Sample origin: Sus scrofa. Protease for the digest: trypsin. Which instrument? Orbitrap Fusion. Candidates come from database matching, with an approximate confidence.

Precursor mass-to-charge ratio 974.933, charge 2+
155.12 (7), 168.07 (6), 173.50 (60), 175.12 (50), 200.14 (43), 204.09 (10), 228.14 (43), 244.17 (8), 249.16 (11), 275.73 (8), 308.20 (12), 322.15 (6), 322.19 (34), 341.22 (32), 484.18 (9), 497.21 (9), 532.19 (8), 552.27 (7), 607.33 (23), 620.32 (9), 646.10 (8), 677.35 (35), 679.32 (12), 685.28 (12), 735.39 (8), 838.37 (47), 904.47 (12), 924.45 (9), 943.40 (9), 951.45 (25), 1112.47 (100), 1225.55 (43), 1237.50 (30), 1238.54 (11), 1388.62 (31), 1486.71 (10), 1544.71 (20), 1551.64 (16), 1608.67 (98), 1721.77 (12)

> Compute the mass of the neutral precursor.
(m/z − 1.00728) × 2 = 1947.851 Da.

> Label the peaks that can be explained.
175.12	y1 +R
620.32	y5
677.35	y6 +G
838.37	y7 +C[+58.0055]
951.45	y8 +I
1112.47	y9 +C[+58.0055]
1225.55	y10 +I
1388.62	y11 +Y
1551.64	y12 +M[+31.9898]
1608.67	y13 +G
1721.77	y14 +I
228.14	b2 +NL
341.22	b3 +I
200.14	a2
497.21	IGM[+31.9898]Y internal

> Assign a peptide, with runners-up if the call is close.
NLIGM[+31.9898]YIC[+58.0055]IC[+58.0055]GPGYQR
Reliability: 90%

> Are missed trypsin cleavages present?
No site was missed.

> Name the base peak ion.
Peak at m/z 1112.47, assigned y9: the last 9 residues (CICGPGYQR), charge 1+.